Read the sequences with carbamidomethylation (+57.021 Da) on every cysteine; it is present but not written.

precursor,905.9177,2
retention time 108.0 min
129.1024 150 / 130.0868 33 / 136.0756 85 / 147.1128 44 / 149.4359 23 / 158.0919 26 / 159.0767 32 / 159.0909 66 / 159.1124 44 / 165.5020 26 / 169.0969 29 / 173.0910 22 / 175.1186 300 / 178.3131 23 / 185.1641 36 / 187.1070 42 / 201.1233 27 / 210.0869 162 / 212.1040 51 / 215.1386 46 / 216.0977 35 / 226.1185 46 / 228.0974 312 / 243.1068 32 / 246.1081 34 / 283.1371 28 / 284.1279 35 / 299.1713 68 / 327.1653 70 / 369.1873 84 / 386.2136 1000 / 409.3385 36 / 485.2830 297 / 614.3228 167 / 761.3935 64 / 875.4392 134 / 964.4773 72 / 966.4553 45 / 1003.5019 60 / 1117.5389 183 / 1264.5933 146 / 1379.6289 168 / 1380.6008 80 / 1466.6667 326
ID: ASSVSDFNQNFEVPNR
Reliability: 99%
Competing matches: none close
Modifications: none; Monoisotopic mass: 1809.8282 Da; Explained intensity: 75%; Bond coverage: 13 of 15; Source protein: Myeloid cell nuclear differentiation antigen (MNDA, P41218); Observed mass: 1809.821 Da; Stretches of unproven order: A1-S2, P14-N15
Fragment annotation:
- y1+, 175.1186
- y3+, 386.2136
- y4+, 485.2830
- y5+, 614.3228
- y6+, 761.3935
- y7+, 875.4392
- y8+, 1003.5019
- y9+, 1117.5389
- y10+, 1264.5933
- y11+, 1379.6289
- y12+, 1466.6667
- b2+, 159.0767
- b3+, 246.1081
- y1-NH3+, 158.0919
- y3-NH3+, 369.1873
- b3-H2O+, 228.0974
- b4-H2O+, 327.1653
- internal SV-CO, 159.1124
- internal SV-H2O, 169.0969
- internal SV, 187.1070
- internal PN, 212.1040
- internal NQ, 243.1068

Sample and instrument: The analysed material came from Homo sapiens. Recorded for this sample: material: colon mucosa biopsy (sigmoid); clinical group: ulcerative colitis (non-inflamed tissue); method: nanoLC C18, Q Exactive Plus, positive DDA, label-free. Tandem mass spectra were obtained by HCD.